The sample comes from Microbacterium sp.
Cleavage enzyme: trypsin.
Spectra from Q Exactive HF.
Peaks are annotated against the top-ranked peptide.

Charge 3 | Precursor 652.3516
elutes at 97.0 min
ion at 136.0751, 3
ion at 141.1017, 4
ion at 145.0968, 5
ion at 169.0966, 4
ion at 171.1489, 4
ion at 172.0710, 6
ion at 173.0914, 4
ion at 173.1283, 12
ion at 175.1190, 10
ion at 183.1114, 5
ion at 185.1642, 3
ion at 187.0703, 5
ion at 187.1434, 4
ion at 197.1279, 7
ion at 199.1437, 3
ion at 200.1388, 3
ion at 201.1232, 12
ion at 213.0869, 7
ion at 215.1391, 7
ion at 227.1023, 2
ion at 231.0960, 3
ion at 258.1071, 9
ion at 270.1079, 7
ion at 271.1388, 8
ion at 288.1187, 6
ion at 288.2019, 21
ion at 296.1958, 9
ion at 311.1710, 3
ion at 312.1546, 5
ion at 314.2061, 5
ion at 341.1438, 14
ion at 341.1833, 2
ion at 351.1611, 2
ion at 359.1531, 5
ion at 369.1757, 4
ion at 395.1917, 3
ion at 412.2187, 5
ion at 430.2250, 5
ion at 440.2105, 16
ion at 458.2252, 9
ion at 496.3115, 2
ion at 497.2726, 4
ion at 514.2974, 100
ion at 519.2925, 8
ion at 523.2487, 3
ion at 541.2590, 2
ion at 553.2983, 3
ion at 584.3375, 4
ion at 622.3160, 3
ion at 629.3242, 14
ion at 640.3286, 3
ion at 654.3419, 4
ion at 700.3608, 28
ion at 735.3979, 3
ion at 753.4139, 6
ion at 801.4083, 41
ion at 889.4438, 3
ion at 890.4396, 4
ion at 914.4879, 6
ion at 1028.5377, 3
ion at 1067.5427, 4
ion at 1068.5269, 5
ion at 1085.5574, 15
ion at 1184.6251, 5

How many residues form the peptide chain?
Peptide length = 19 residues.

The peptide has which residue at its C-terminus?
Arginine, i.e. R.

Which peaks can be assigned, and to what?
y1 +R 175.1190 | y2 +L 288.2019 | y4 +PE 514.2974 | y5 +D 629.3242 | y6 +A 700.3608 | y7 +T 801.4083 | y8 +L 914.4879 | y9 +N 1028.5377 | y10 +G 1085.5574 | y11 +V 1184.6251 | b3 +AGE 258.1071 | b4 +T 359.1531 | b5 +V 458.2252 | y4-17 497.2726 | y10-18 1067.5427 | y10-17 1068.5269 | b4-18 341.1438 | b5-18 440.2105 | b6-18 553.2983 | b7-18 654.3419 | b8-18 753.4139 | int. TA-28 145.0968 | int. VV-28 171.1489 | int. GN 172.0710 | int. TA 173.0914 | int. TV-28 173.1283 | int. TV-18 183.1114 | int. GE 187.0703 | int. IT-28 187.1434 | int. IT-18 197.1279 | int. VV 199.1437 | int. TV 201.1232 | int. DP 213.0869 | int. IT 215.1391 | int. PE 227.1023 | int. ET 231.0960 | int. GET-18 270.1079 | int. VGN 271.1388 | int. GET 288.1187 | int. TVI-18 296.1958 | int. TVI 314.2061

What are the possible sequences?
1. AGETVITVVGNLTADPELR (99%)

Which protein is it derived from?
Single-stranded DNA-binding protein (MTE01_19330, A0A4Y3QNA6, Microbacterium testaceum), residues 2 to 20; the same sequence is also encoded elsewhere (other genes: 4).

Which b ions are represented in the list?
b3, b4 and b5.

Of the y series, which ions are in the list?
y1, y2, y4, y5, y6, y7, y8, y9, y10 and y11.